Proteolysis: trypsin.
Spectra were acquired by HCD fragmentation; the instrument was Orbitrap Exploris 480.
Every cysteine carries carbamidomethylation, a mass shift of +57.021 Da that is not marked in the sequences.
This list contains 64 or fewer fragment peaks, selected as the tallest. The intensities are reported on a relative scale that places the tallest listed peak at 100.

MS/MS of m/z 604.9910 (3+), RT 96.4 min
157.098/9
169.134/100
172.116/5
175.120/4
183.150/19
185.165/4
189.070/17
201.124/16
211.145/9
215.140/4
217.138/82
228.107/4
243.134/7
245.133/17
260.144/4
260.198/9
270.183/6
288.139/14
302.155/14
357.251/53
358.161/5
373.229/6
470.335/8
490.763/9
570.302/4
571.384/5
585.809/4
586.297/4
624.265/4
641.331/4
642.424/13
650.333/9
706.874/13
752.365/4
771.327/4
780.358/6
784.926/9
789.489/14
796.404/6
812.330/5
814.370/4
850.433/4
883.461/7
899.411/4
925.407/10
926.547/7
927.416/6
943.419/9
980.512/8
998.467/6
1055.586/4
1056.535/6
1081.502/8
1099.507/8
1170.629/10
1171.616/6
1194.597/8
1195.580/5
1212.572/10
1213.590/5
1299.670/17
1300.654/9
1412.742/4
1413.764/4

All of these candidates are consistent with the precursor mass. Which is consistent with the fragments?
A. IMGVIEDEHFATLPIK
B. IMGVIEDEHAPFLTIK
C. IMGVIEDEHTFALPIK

Answer: A (IMGVIEDEHFATLPIK). Count the b and y ions that match: 18 for A, 14 for B and 16 for C.

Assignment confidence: high
Marked peaks: y_2 260.198, y_3 357.251, y_4 470.335, y_5 571.384, y_6 642.424, y_7 789.489, y_8 926.547, y_9 1055.586, y_10 1170.629, y_10²⁺ 585.809, y_11 1299.670, y_11²⁺ 650.333, y_12 1412.742, y_12²⁺ 706.874, y_14²⁺ 784.926, y_15²⁺ 850.433, b_2 245.133, b_3 302.155, y_11-H2O²⁺ 641.331, a_2 217.138, internal GV 157.098, internal LP-CO 183.150, internal MG 189.070, internal LP 211.145, internal TL 215.140, internal IE 243.134, internal GVI 270.183, internal MGV 288.139, internal IED 358.161